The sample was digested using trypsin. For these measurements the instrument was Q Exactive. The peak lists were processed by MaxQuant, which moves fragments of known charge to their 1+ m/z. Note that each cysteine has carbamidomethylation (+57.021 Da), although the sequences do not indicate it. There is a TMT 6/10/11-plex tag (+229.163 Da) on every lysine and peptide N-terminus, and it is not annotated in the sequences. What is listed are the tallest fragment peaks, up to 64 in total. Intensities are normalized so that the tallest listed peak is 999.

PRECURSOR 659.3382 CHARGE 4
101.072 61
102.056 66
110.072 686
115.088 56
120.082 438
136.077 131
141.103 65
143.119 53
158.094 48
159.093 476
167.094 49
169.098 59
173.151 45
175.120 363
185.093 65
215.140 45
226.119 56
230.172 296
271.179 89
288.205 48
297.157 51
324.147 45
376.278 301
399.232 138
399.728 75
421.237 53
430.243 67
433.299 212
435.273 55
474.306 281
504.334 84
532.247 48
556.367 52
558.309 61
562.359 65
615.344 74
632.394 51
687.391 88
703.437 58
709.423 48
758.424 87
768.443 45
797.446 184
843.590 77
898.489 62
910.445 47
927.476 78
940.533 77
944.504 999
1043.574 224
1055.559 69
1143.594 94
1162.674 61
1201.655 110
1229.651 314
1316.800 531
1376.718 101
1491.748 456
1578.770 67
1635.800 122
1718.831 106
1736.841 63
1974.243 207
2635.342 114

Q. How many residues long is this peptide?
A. Residues: 20.

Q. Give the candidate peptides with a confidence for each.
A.
* NRDTLDVWFDSGTTHWSVIR (prob. 0.98)

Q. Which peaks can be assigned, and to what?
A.
110.072  H immonium
120.082  F immonium
158.094  y1-NH3
159.093  W immonium
175.120  y1
215.140  TL internal
230.172  whole tag
271.179  y2-NH3
288.205  y2
324.147  HW internal
399.232  y6 2+
474.306  y4
615.344  b3
797.446  y6
898.489  y7
910.445  b14-H2O 2+
927.476  b6-NH3
944.504  b6
1043.574  b7
1143.594  y10
1201.655  a8
1229.651  b8
1376.718  b9
1491.748  b10
1578.770  b11
1635.800  b12
1718.831  b13-H2O
1736.841  b13

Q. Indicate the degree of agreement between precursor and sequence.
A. theoretical_mz=659.3370; error=+1.8 ppm.

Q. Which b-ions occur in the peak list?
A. b3, b6, b7, b8, b9, b10, b11, b12 and b13.

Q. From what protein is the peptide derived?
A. Isoleucine--tRNA ligase (ileS, Q0K7A0), residues 552 to 571.

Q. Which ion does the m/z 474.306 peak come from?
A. At m/z 474.306: y4, corresponding to the last 4 residues (SVIR), charge 1+.